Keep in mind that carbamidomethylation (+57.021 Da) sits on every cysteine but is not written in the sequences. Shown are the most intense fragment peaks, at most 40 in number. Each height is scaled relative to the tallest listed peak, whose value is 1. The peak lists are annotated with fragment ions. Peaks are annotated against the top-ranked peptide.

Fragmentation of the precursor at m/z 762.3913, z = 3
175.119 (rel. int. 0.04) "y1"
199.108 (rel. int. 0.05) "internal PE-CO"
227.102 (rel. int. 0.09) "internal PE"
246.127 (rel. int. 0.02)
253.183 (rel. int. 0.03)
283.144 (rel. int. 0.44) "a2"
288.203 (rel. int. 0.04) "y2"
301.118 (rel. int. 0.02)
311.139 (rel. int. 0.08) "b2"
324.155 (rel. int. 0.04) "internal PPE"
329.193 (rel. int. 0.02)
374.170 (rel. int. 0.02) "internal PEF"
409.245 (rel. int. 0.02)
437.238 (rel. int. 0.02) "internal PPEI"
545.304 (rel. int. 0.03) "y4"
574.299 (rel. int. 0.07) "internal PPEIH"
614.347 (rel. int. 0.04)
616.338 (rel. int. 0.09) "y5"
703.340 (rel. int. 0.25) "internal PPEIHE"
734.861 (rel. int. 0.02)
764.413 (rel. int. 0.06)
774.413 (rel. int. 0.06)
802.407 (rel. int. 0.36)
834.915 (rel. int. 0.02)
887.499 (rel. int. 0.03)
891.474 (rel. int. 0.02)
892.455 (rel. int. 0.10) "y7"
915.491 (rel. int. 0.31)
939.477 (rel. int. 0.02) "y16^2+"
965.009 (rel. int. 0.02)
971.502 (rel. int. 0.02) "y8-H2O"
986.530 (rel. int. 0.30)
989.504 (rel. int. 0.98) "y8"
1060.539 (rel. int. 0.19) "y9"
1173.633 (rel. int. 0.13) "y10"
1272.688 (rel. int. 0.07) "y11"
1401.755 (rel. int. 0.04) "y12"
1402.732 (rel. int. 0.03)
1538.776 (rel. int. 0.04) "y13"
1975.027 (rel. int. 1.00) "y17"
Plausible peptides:
- YFPPEIHEVLAPEFAQELR (confidence 99%)
Modified residues: none
Molecular formula: C108H157N25O30
Error: -0.3 ppm
Explained intensity: 74%
Taxon: Nematostella vectensis
Observed mass: 2284.152 Da

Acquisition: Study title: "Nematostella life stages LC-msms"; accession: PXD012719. Source species: Nematostella vectensis. The peptides come from proteins digested with trypsin. The mass spectrometer used for acquisition was Q Exactive. Charge deconvolution was applied to those fragments whose charge was readable.